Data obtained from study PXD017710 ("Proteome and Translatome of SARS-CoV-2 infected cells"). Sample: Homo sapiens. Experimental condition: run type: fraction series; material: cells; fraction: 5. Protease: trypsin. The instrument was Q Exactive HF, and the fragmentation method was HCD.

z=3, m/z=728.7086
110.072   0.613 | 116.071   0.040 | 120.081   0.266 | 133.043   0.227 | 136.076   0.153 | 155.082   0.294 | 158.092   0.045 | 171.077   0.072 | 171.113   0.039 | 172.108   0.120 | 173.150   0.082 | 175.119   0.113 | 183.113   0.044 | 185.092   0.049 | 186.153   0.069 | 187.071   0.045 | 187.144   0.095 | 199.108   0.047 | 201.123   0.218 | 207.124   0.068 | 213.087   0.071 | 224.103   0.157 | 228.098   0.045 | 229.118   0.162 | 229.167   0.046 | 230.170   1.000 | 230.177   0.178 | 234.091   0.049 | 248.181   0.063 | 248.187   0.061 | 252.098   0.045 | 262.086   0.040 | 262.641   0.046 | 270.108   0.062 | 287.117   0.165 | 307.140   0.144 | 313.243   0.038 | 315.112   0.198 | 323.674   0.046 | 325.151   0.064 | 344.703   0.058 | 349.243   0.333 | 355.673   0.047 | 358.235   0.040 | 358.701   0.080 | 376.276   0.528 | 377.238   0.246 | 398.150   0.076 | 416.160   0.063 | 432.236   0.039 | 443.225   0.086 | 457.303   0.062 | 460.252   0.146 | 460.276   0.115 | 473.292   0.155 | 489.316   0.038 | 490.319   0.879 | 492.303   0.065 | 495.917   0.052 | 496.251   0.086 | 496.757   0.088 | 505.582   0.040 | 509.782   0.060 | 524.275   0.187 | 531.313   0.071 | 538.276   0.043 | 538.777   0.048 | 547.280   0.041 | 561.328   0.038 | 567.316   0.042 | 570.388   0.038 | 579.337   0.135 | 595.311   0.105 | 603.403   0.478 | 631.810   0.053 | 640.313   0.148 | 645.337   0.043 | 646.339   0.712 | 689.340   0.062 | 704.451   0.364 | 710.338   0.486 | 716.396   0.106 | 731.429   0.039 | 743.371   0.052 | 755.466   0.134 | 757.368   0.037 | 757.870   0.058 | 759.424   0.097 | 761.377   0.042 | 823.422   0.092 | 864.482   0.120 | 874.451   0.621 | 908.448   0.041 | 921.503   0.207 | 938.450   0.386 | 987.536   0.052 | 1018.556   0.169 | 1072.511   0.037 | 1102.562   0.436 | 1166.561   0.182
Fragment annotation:
230.170  whole tag
490.319  y2
646.339  b4-CH4SO
874.451  b6-CH4SO
376.276  y1
710.338  b4
603.403  y3
1102.562  b8-CH4SO
938.450  b6
704.451  y4
349.243  a1
120.081  imm(F)
377.238  b1
133.043  imm(C(cam))
921.503  y6
315.112  internal PGC(cam)
524.275  b2
1166.561  b8
1018.556  y7
473.292  y2-NH3
864.482  y5
460.276  b2-CH4SO
595.311  b3
759.424  b5-CH4SO
823.422  b5
531.313  b3-CH4SO
416.160  internal PGC(cam)T
270.108  internal DPG
509.782  y7^2
987.536  b7-CH4SO
567.316  a3
Best candidate: (tmt)-FM(ox)ADIDLDPGC(cam)TLNK(tmt)
Estimated confidence: 99%
Elemental formula: C89[13C]8H156N20[15N]2O30S2; Bond coverage: 13 of 14; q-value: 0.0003; Observed mass: 2183.104 Da